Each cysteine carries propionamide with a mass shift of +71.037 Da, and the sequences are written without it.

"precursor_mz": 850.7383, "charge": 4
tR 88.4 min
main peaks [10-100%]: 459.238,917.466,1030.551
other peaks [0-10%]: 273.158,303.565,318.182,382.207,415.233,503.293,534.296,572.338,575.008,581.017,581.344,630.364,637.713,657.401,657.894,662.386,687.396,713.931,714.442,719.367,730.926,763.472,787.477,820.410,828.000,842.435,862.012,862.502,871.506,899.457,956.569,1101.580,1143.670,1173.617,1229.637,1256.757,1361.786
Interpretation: GIFPPPLEKPTLAVIGLVQSLGAAIPTTDLQSR [90%]
Modifications: none; Error: +1.9 ppm; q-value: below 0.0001; Protein: Flavin-containing monooxygenase 3 (FMO3, Q8HYJ9); Location: 355-387; Neutral mass: 3398.924 Da
Marked peaks:
- b3+, 318.182
- b4+, 415.233
- y8++, 459.238
- y4+, 503.293
- internal-PPPLEK, 662.386
- y6+, 719.367
- b14++, 730.926
- b15++, 787.477
- y7+, 820.410
- y8-H2O+, 899.457
- y8+, 917.466
- y9+, 1030.551
- y10+, 1101.580
- y12+, 1229.637
- b13+, 1361.786

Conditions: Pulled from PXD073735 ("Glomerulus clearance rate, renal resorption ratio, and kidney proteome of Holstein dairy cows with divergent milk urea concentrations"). Derived from Bos taurus. Recorded for this sample: strain: German Holstein; material: kidney cortex and medulla; medium: total mixed ration, 15% crude protein. Proteolysis was carried out with trypsin. Instrument | Q Exactive HF.